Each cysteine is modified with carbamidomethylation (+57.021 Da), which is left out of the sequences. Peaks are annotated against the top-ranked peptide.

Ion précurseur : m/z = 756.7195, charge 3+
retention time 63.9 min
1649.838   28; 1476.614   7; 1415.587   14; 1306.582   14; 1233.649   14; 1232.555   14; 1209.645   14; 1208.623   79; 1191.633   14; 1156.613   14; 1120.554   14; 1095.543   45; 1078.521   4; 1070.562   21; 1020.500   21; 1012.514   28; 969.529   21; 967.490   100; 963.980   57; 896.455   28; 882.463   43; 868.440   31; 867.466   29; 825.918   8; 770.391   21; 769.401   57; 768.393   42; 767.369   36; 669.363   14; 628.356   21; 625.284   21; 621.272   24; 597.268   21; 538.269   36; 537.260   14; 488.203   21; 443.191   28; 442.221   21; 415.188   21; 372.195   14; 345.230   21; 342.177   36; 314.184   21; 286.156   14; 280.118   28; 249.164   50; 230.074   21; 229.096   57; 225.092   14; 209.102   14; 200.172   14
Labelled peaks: 229.096 [b2]; 314.184 [a3]; 342.177 [b3]; 345.230 [y3]; 443.191 [int(NDNV)]; 825.918 [y15^2+]; 882.463 [y16^2+]; 896.455 [y8]; 963.980 [y17^2+]; 967.490 [y9]; 1078.521 [y10-17]; 1095.543 [y10]; 1191.633 [y11-17]; 1208.623 [y11]
Potential peptides:
* NNIYINDNVLQAAHEVDAVR [very likely, 90%]
Modified residues: none | Theoretical neutral mass: 2267.1295 Da | Precursor error: +3.2 ppm | Backbone bonds with an ion: 9 of 19 | Precursor neutral mass: 2267.137 Da | Order not shown by the fragments: N6-V9, A13-D17, A18-R20

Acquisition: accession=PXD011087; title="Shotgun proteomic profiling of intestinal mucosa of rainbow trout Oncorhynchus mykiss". Origin (species): Oncorhynchus mykiss. Conditions of this sample: material: posterior intestinal mucosa; treatment: mock exposure (sterile tryptic soya broth); time: 3 days post exposure; extract: FASP tryptic digest. Digested with trypsin. Spectra from TripleTOF 5600.